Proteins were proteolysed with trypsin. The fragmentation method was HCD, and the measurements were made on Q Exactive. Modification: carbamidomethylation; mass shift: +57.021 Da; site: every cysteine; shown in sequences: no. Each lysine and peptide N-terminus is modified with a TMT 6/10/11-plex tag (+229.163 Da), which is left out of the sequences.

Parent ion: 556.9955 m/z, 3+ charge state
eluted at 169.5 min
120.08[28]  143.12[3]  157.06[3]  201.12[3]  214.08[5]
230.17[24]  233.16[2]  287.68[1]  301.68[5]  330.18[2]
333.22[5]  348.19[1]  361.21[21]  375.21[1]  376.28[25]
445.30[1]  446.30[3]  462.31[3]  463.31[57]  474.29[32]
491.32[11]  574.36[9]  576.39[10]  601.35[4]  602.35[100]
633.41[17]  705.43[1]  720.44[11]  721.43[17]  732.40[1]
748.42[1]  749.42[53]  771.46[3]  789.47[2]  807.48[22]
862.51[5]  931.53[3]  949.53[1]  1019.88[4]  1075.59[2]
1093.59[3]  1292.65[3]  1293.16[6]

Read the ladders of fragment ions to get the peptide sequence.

Converting the precursor at m/z 556.9955 (3+) to neutral mass gives 1667.965 Da.

Reading from the C-terminal end, the y series starts at water plus a proton (19.018):
y1 376.28: +357.26 = K(+229.16)
y2 463.31: +87.03 = S
y3 576.39: +113.08 = L/I
y4 633.41: +57.02 = G
y5 720.44: +87.03 = S
y6 807.48: +87.04 = S
From: last y ion; to: whole peptide (MH+); difference: 861.49 = an open gap

b ions: N-terminus first, starting mass one proton (1.007):
b1 361.21: +360.20 = M with the terminal +229.16
b2 474.29: +113.08 = L/I
b3 602.35: +128.06 = Q
b4 749.42: +147.07 = F
b5 862.51: +113.09 = L/I
b6 949.53: +87.02 = S
b8 1093.59: +144.06 = maybe G + S; order not shown
Last b -> MH+ - H2O (whole peptide): 557.37 = an open gap

For the matched peptide, MLQFISSGLSK, the calculated mass is 1667.969 Da. The steps do not tell L from I, so the letters chosen there are not shown by the ladders.

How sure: high
Ion assignments: 602.35 -> b3, 463.31 -> y2, 749.42 -> b4, 474.29 -> b2, 120.08 -> imm. F, 376.28 -> y1, 230.17 -> whole tag, 807.48 -> y6, 361.21 -> b1, 721.43 -> a4, 633.41 -> y4, 720.44 -> y5, 576.39 -> y3, 574.36 -> a3, 333.22 -> a1, 862.51 -> b5, 201.12 -> int IS, 931.53 -> b6-18, 446.30 -> a2, 1093.59 -> b8, 789.47 -> y6-18, 330.18 -> int FIS-18, 1075.59 -> b8-18, 949.53 -> b6, 445.30 -> y2-18, 732.40 -> b4-17, 348.19 -> int FIS